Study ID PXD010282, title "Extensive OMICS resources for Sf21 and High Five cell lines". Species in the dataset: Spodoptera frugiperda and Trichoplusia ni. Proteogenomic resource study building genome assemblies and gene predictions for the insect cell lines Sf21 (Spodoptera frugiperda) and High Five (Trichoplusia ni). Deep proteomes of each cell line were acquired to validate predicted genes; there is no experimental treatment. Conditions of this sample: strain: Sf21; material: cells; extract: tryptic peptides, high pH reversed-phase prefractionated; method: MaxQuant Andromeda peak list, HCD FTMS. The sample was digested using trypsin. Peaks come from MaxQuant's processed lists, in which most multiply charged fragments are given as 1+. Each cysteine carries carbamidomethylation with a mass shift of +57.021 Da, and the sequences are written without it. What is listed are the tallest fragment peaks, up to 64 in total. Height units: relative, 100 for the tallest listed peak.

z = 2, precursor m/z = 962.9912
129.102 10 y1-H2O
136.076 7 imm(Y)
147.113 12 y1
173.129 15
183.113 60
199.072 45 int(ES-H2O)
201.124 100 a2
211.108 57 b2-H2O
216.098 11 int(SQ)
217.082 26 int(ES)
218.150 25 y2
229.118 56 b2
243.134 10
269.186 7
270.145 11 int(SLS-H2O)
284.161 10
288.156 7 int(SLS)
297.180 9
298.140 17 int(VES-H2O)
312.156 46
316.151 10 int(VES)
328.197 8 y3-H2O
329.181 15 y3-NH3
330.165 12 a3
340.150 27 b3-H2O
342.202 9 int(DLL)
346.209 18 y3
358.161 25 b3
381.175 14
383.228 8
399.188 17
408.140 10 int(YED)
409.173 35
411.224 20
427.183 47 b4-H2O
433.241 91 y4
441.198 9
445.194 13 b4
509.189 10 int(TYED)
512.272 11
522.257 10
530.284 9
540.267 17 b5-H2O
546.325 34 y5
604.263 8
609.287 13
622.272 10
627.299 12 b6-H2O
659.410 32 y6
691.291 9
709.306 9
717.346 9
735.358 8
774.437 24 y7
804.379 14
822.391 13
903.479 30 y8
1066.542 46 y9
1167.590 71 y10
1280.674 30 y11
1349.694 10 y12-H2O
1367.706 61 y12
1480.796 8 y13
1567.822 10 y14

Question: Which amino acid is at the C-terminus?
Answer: Lysine (K).

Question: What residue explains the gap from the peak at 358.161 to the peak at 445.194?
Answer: The residue matching the gap of 87.033 is serine (S), residue mass 87.032.

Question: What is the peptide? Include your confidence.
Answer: EVESLSLTYEDLLSQAK, probability 99%

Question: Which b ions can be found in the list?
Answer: b2, b3 and b4.

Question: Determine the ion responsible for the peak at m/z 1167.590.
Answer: The peak at m/z 1167.590 comes from y10, that is, the last 10 residues (TYEDLLSQAK), charge 1+.